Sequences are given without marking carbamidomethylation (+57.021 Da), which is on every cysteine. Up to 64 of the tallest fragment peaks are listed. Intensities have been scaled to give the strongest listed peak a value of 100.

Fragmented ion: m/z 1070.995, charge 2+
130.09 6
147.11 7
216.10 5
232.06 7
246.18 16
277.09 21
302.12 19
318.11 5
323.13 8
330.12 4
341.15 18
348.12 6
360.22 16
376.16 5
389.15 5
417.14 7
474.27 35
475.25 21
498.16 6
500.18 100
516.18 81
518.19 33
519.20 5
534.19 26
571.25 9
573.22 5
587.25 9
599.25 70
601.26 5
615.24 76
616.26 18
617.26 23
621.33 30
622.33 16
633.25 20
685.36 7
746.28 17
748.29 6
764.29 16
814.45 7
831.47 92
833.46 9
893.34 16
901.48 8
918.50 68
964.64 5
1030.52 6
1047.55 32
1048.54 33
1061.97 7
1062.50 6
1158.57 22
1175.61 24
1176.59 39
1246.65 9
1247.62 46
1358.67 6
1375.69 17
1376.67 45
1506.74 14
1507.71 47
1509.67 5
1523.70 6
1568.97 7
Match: QSSMTVMEAQ[+0.9840]ESPLFNNVK (highly likely); or Q[+0.9840]SSMTVMEAQESPLFNNVK (less likely)
Same sequence; the site is what is uncertain.
Elemental formula: C90H145N23O33S2
Calculated mass: 2139.9817 Da
Backbone bonds with an ion: 13 of 18
Organism: Homo sapiens
Measured neutral mass: 2139.975 Da
Residues whose order the peaks leave open: Q1-S2, S3-V6, P13-L14
Ions assigned, taking the likeliest candidate: 147.11 y1; 246.18 y2; 360.22 y3; 474.27 y4; 621.33 y5; 831.47 y7; 918.50 y8; 1047.55 y9; 1176.59 y10; 1247.62 y11; 1376.67 y12; 1507.71 y13; 216.10 b2; 130.09 y1-NH3; 814.45 y7-NH3; 901.48 y8-NH3; 1030.52 y9-NH3; 1158.57 y10-H2O; 1358.67 y12-H2O; 417.14 b4-NH3; 518.19 b5-NH3; 617.26 b6-NH3; 748.29 b7-NH3; 685.36 PLFNNV internal; 1048.54 y9 iso1

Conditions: The origin of the sample is Homo sapiens. The protein sample was treated with trypsin for digestion. Fragmentation = HCD.